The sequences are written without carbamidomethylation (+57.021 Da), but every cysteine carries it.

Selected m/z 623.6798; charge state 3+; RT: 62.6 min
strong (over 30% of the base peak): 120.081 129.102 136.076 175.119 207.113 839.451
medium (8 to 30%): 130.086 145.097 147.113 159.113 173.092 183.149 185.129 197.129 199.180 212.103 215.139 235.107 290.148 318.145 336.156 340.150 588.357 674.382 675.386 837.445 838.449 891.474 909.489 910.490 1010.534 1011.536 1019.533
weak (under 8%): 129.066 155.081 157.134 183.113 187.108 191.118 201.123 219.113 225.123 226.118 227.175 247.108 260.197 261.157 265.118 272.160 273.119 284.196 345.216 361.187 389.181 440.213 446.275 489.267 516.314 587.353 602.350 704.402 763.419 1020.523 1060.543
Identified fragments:
m/z 147.113: y(1) +K
m/z 260.197: y(2) +L
m/z 489.267: y(4) +DN
m/z 602.350: y(5) +L
m/z 129.102: y(1)-H2O
m/z 130.086: y(1)-NH3
m/z 120.081: imm. F
Proposed peptides: {"KVLAAFSEGLNHLDNLK": "fairly high"}
Theoretical neutral mass: 1868.0156 Da
Explained intensity: 17%
Bond coverage: 4 of 16
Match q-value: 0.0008
Observed mass: 1868.018 Da
Residues the ladder does not order: K1-H12, D14-N15

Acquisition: Digestion of the proteins employed trypsin. Acquisition was done on Q Exactive.